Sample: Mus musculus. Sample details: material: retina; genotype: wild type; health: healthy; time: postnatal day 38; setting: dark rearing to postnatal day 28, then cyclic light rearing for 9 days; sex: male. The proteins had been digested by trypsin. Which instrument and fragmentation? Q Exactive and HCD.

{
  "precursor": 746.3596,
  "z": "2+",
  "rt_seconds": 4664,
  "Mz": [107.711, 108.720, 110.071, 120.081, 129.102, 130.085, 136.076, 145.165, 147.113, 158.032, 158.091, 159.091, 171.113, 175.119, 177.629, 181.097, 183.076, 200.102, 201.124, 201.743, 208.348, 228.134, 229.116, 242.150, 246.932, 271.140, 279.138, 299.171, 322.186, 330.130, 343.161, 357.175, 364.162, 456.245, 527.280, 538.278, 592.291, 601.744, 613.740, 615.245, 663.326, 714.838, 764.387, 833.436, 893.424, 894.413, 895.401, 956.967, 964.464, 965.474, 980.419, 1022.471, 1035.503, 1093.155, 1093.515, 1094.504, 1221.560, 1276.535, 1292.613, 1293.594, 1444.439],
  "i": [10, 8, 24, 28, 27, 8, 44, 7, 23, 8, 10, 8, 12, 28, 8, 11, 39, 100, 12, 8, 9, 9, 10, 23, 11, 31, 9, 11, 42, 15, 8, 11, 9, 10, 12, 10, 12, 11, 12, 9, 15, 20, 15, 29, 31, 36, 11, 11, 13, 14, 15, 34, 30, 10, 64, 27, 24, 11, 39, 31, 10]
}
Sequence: AQAQAEEAEELFR
Confidence in the match: 99%
Elemental formula: C63H98N18O24
Calculated monoisotopic mass: 1490.7001 Da
Matched intensity: 42%
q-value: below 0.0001
From protein: Potassium voltage-gated channel subfamily V member 2 (Kcnv2, Q8CFS6)
Taxon: Mus musculus
Neutral mass: 1490.705 Da
Order not shown by the fragments: A1-Q2, A8-L11
Interpreted peaks: 175.119 y1+, 322.186 y2+, 764.387 y6+, 893.424 y7+, 1022.471 y8+, 1093.515 y9+, 1221.560 y10+, 1292.613 y11+, 200.102 b2+, 271.140 b3+, 158.091 y1-NH3+, 183.076 b2-NH3+, 330.130 int(AEE), 120.081 imm. F
Likely interfering peptide: ADIGVAMGIAGSDVSK/2 at m/z 745.88, with 147.113 y1+, 357.175 b4+, 456.245 b5+, 527.280 b6+, 592.291 y6+, 663.326 y7+, 833.436 y9+